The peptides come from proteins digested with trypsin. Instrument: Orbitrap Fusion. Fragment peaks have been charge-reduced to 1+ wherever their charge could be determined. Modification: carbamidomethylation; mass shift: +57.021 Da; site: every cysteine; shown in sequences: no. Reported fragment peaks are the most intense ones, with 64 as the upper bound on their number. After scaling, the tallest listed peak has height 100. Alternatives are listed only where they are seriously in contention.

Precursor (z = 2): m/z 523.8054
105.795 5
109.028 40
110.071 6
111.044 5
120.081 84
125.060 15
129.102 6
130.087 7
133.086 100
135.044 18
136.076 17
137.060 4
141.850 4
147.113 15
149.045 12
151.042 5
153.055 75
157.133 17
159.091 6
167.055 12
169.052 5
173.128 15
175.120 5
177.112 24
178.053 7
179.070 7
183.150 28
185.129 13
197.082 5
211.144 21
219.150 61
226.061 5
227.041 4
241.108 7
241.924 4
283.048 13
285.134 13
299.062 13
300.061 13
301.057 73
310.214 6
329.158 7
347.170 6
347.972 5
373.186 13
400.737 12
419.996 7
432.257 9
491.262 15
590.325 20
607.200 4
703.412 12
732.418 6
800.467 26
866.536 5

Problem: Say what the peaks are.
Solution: [(147.113, "y(1) +K"), (491.262, "y(4) +ASW"), (590.325, "y(5) +V"), (703.412, "y(6) +L"), (800.467, "y(7) +P"), (400.737, "y(7)²⁺"), (129.102, "y(1)-H2O"), (130.087, "y(1)-NH3"), (219.150, "a(2)"), (310.214, "int(VPL)"), (120.081, "immonium F"), (159.091, "immonium W")]

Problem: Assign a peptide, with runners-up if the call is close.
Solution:
* FVPLVASWK (prob. 99%)

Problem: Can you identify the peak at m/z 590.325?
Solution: The m/z 590.325 peak is y(5), meaning the last 5 residues (VASWK), charge 1+.

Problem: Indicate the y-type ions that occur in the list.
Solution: y1, y4, y5, y6 and y7.

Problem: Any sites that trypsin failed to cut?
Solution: Missed cleavages: none.

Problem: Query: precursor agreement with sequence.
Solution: By calculation the m/z is 523.8053, which means an error of +0.2 ppm.